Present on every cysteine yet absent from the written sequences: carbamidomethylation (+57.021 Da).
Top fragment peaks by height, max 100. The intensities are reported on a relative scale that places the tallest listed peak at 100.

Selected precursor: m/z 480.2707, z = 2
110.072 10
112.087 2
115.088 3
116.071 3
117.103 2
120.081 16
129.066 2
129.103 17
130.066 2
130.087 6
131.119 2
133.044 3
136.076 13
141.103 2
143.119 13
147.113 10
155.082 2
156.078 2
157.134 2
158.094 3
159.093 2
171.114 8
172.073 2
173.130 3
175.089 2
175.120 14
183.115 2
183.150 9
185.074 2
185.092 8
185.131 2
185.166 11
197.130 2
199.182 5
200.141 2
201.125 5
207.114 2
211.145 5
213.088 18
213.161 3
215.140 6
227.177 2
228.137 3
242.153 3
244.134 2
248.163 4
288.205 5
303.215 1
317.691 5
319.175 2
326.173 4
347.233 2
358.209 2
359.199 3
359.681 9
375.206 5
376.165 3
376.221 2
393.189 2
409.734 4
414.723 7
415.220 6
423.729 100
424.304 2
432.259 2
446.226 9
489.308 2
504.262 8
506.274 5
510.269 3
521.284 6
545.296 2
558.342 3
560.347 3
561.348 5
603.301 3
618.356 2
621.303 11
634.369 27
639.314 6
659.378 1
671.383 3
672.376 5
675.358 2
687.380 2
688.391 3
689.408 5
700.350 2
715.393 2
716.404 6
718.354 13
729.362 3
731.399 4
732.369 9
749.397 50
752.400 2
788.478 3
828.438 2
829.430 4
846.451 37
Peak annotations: 423.729 [y(6)++] | 749.397 [y(5)] | 846.451 [y(6)] | 634.369 [y(4)] | 213.088 [int PD] | 129.103 [y(1)-H2O] | 147.113 [y(1)] | 183.150 [a(2)] | 732.369 [y(5)-NH3] | 185.092 [int PD-CO] | 504.262 [y(3)-NH3] | 414.723 [y(6)-H2O++] | 130.087 [y(1)-NH3] | 521.284 [y(3)] | 415.220 [y(6)-NH3++] | 639.314 [b(5)-H2O] | 317.691 [y(4)++] | 211.145 [b(2)] | 375.206 [y(5)++] | 326.173 [b(3)] | 829.430 [y(6)-NH3] | 828.438 [y(6)-H2O] | 112.087 [immonium R-NH3] | 159.093 [immonium W] | 303.215 [y(2)]
Leading candidate: LPDLW(diox)RK
Estimated confidence: strong, 90%
Chemical formula: C44H70N12O12
Calculated monoisotopic mass: 958.5236 Da
Precursor error: +3.4 ppm
Cleavages seen: 6 of 6
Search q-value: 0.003
Species: Homo sapiens
Observed mass: 958.527 Da
Residues whose order the peaks leave open: none

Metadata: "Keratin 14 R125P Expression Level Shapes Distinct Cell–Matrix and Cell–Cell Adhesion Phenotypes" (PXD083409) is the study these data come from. This sample is of Homo sapiens origin. Experimental condition: material: integrin adhesion complexes from keratinocytes; time: 72 h culture; extract: DTBP-crosslinked integrin adhesion complex isolation, in-gel trypsin digestion. Protein digestion was performed with trypsin. Tandem mass spectra were obtained on Q Exactive HF.